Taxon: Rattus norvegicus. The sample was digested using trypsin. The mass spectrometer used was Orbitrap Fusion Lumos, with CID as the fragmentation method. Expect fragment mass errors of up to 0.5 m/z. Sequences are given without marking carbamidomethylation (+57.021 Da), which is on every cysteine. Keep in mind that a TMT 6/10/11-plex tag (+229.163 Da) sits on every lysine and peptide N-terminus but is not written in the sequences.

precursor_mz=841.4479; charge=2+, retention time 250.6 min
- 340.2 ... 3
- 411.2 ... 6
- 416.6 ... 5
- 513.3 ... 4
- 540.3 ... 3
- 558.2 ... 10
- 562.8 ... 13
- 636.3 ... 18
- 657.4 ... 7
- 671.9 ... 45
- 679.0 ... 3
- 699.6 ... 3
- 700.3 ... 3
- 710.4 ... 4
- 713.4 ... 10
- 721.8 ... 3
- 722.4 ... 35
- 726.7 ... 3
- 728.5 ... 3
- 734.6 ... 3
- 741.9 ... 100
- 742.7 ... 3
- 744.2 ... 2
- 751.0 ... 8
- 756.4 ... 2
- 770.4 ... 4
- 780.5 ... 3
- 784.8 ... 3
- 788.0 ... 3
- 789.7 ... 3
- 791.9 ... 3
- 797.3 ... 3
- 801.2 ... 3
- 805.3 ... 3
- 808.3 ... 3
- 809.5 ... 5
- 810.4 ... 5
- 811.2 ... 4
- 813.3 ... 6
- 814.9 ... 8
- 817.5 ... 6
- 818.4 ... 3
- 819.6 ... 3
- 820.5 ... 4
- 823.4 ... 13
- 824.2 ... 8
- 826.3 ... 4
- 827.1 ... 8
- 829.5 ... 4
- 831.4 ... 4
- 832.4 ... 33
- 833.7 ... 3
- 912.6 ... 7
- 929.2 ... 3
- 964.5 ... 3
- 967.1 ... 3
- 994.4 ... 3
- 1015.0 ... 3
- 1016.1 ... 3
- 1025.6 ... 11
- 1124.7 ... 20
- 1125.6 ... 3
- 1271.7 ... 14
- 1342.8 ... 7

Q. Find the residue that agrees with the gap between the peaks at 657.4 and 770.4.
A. Here the gap is 113.0, a match for leucine or isoleucine (L/I) with its residue mass of 113.1.

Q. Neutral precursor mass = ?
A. 1680.881 Da, which is the difference m/z − 1.00728 multiplied by 2.

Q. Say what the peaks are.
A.
ion	m/z
y3+ +TGY	340.2
y4+ +A	411.2
y5+ +F	558.2
y6+ +V	657.4
y7+ +I	770.4
b6+	912.6
b7+ +I	1025.6
b8+ +V	1124.7
b9+ +F	1271.7
b10+ +A	1342.8
precursor-H2O++	832.4
b8+ iso1	1125.6

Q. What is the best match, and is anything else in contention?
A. EEPIDVIVFATGY
Est. probability: 99%
Other possibilities: n/a

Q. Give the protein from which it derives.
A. Flavin-containing monooxygenase 1 (Fmo1, P36365), residues 319 to 331.